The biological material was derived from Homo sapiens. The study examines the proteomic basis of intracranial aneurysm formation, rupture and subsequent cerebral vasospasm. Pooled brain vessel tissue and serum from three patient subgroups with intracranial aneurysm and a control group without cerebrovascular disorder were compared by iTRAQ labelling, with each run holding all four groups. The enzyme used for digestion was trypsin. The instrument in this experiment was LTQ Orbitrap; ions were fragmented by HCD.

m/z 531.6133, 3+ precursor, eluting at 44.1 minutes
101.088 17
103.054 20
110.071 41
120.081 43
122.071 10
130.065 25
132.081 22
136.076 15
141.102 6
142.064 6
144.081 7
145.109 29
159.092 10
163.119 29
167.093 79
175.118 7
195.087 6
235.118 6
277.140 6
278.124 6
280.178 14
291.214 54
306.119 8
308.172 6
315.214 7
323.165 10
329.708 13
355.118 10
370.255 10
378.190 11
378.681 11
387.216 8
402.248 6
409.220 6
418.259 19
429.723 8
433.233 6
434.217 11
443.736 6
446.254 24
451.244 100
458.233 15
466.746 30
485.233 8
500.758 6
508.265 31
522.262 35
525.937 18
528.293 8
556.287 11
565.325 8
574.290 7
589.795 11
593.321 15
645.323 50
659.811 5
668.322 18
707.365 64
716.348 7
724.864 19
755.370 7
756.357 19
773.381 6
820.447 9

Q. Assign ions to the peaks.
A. y1 291.214 | y2 451.244 | y3 645.323 | y3^2+ 323.165 | y4 773.381 | y5^2+ 443.736 | y6^2+ 500.758 | y7^2+ 574.290 | y9^2+ 668.322 | b2 315.214 | b3 446.254 | b4 593.321 | b5 707.365 | b6 820.447 | y2-18 433.233 | y2-17 434.217 | y4-18 755.370 | y4-17 756.357 | y4-17^2+ 378.681 | y9-17^2+ 659.811 | a3 418.259 | a4 565.325 | parent-17^3+ 525.937 | internal H(+57.02)C(+57.02) 355.118 | imm H 110.071 | imm F 120.081 | whole tag 145.109

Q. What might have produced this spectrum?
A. {"(+144.10)-LGMFNIQH(+57.02)C(+57.02)K(+144.10)": "strong, 90%"}

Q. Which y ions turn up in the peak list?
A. y1, y2, y3, y4, y5, y6, y7 and y9.

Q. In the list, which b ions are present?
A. b2, b3, b4, b5 and b6.

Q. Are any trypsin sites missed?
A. The peptide contains none.

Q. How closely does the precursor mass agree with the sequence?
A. Using the theoretical m/z of 531.6142, one obtains an error of -1.6 ppm.